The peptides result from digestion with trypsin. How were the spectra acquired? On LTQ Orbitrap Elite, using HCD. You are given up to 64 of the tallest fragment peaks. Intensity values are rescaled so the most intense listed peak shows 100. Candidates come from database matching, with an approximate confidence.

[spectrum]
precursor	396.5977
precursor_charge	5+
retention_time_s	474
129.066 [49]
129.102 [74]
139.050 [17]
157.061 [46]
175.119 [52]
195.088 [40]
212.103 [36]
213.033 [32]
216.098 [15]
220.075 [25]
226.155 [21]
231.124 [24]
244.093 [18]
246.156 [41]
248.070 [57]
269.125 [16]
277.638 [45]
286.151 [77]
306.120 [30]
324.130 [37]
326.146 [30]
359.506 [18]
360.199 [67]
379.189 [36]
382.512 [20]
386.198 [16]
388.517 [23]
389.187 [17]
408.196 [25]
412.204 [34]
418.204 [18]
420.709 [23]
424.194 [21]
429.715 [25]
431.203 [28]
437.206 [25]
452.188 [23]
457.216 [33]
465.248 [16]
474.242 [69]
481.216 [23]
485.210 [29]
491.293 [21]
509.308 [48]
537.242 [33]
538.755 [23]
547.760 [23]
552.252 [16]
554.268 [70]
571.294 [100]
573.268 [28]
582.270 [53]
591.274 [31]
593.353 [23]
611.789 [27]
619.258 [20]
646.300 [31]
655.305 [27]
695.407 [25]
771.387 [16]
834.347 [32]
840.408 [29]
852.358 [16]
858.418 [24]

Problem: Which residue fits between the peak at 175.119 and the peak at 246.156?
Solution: Spacing 71.037 -> alanine (A), residue mass 71.037.

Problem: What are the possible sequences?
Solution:
1. GAEGHPGERPPHSVPNNAR 99%

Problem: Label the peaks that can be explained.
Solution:
571.29: y5
286.15: y5++
554.27: y5-NH3
474.24: y4
360.20: y3
175.12: y1
129.07: b2
277.64: y5-NH3++
246.16: y2
324.13: int(EGH)
457.22: y4-NH3
646.30: b13-H2O++
306.12: int(EGH-H2O)
326.15: int(PNN)
611.79: b12++
655.31: b13++
408.20: b12+++
437.21: b13+++
452.19: b5
424.19: a5

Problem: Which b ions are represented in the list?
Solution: b2, b5, b12 and b13.